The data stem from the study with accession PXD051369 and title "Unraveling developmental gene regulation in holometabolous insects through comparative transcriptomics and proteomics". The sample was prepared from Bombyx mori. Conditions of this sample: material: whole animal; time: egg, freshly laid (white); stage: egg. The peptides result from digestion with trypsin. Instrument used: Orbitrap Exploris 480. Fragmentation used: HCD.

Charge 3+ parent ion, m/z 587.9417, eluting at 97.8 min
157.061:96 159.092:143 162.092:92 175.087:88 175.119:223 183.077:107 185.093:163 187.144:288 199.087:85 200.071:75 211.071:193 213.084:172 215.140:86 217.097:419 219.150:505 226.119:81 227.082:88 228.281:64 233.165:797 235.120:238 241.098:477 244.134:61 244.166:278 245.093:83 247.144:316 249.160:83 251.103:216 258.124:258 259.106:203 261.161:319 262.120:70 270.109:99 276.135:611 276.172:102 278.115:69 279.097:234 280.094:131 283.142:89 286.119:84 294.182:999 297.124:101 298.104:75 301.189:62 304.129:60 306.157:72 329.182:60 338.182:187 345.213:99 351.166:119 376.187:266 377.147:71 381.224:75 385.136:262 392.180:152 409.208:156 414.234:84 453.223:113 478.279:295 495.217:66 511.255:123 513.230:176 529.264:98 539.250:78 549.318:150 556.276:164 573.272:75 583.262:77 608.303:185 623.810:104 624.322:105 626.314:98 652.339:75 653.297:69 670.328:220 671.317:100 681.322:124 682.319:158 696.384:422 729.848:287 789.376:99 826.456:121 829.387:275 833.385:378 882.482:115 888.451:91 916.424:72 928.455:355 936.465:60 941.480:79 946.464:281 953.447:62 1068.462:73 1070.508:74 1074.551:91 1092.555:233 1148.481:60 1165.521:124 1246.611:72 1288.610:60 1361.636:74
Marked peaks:
b1	157.061
int. PDG	270.109
a2	276.135
y2-H2O	276.172
b2-H2O	286.119
y2	294.182
b2	304.129
int. NFD	377.147
int. PDGD	385.136
y3-NH3	392.180
y3	409.208
int. GDKL	414.234
int. PDGDK	513.230
y4-NH3	539.250
y4	556.276
y10^2	623.810
int. PDGDKL	626.314
y5-NH3	653.297
y11^2	681.322
y12^2	729.848
y6	833.385
y7-H2O	928.455
y7	946.464
y10	1246.611
y11	1361.636
Putative peptide: (ac)-NFPDGDKLYNFDFK (prob. 0.85)
Error: -0.8 ppm
Backbone bonds with an ion: 9 of 13
Stretches of unproven order: G5-K7, Y9-N10, F13-K14